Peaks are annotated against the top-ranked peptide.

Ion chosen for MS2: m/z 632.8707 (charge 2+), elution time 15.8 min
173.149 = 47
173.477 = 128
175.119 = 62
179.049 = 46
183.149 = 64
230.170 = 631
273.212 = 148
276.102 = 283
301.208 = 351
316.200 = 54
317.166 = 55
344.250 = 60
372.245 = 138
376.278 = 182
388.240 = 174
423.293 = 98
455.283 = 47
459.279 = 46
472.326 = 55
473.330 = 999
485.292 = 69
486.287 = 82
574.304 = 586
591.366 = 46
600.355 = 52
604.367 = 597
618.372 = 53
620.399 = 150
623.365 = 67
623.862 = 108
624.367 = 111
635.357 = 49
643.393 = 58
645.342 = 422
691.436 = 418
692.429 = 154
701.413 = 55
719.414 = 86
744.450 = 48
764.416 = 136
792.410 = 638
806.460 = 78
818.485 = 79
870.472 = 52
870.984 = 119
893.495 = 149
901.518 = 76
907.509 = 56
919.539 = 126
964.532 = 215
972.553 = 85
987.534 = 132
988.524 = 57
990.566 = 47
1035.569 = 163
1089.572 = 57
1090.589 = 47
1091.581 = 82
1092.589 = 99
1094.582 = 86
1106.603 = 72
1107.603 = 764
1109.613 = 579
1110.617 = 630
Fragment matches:
- 376.28: y1 +K[+229.1629]
- 473.33: y2 +P
- 620.40: y3 +F
- 691.44: y4 +A
- 806.46: y5 +D
- 893.50: y6 +S
- 964.53: y7 +A
- 301.21: b1 +[+229.1629]-A
- 372.25: b2 +A
- 459.28: b3 +S
- 574.30: b4 +D
- 645.34: b5 +A
- 792.41: b6 +F
- 273.21: a1
- 344.25: a2
- 764.42: a6
- 623.86: parent-H2O^2
- 230.17: cleaved tag
- 624.37: parent-H2O^2+i
Leading candidate: [+229.1629]-AASDAFPK[+229.1629] (prob. 0.99)
Calculated mass: 1263.7229 Da
Precursor error: +3.1 ppm
Explained intensity: 48%
Source protein: methylmalonate-semialdehyde dehydrogenase (CoA acylating) (CHLRE_16g675650v5, A8J3L9)
Precursor neutral mass: 1263.727 Da
Order not shown by the fragments: none

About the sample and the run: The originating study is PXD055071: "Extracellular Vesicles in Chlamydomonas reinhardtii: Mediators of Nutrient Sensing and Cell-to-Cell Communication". The analysed material came from Chlamydomonas reinhardtii. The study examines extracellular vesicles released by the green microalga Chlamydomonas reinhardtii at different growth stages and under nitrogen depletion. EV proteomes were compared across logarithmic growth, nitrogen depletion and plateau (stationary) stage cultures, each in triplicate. Sample details: material: extracellular vesicles from culture medium. Digestion enzyme: trypsin. Tandem mass spectra were obtained on Orbitrap Fusion by means of HCD fragmentation.